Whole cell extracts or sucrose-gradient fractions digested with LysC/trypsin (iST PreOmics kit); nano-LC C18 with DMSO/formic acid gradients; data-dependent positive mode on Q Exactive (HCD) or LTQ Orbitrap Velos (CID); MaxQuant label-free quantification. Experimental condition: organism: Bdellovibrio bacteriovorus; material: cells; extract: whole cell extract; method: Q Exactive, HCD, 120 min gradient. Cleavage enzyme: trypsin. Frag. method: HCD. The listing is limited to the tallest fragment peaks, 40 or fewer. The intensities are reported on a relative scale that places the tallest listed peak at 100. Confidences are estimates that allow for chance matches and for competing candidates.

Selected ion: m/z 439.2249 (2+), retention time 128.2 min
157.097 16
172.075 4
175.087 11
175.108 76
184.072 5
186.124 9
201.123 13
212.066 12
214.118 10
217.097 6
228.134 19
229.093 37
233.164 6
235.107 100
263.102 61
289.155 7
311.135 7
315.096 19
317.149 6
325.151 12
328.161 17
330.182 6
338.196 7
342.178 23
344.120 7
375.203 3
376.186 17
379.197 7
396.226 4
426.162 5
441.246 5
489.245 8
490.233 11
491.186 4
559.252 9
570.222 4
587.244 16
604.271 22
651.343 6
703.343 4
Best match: DFINNVGV (prob. 0.99)
Theoretical neutral mass: 876.4341 Da; Error: +1.3 ppm; Bond coverage: 5 of 7; Source protein: ATP synthase subunit b (atpF, Q6MGM3); Protein positions: 179-186; Observed mass: 876.435 Da; Order not fixed by the main ion series: D1-F2, G7-V8
Peak identities: 157.097 = y2-H2O, 175.108 = y2, 186.124 = internal NV-CO, 214.118 = internal NV, 228.134 = internal IN, 229.093 = internal NN, 235.107 = a2, 263.102 = b2, 328.161 = internal NNV, 342.178 = internal INN, 375.203 = internal FIN, 376.186 = b3, 441.246 = internal INNV, 489.245 = internal FINN, 490.233 = b4, 587.244 = b5-NH3, 604.271 = b5, 703.343 = b6